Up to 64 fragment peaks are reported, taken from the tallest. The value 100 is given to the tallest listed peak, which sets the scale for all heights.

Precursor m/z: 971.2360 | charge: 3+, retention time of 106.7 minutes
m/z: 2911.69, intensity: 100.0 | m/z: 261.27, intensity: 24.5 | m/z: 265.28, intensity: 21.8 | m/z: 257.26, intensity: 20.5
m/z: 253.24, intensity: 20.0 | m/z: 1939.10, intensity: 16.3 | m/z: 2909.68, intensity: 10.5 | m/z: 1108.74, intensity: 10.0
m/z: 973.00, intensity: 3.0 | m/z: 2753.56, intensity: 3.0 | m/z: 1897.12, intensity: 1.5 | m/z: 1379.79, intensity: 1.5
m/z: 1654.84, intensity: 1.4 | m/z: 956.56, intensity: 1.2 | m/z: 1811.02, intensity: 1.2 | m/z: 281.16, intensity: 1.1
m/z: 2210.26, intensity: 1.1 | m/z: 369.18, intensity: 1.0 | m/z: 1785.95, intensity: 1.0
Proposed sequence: (+304.21)-LLNGPDVETGTSTTIPQK(+304.21)K(+304.21) (prob. 60%)
Neutral mass: 2910.686 Da
Fragment annotation: y4 (1108.74); y15 (2210.26); b15-H2O (1785.95); p (2911.69)

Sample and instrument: Sample from Cricetulus griseus. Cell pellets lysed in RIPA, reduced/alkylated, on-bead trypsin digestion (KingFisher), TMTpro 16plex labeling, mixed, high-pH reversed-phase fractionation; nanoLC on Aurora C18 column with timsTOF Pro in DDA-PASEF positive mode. The sample: run type: fraction series; strain: CHO-K1 GS; material: cells; extract: tryptic peptides, high pH reversed-phase fraction; fraction: fraction 4. Proteolytic enzyme: trypsin. The measurements were made on timsTOF Pro.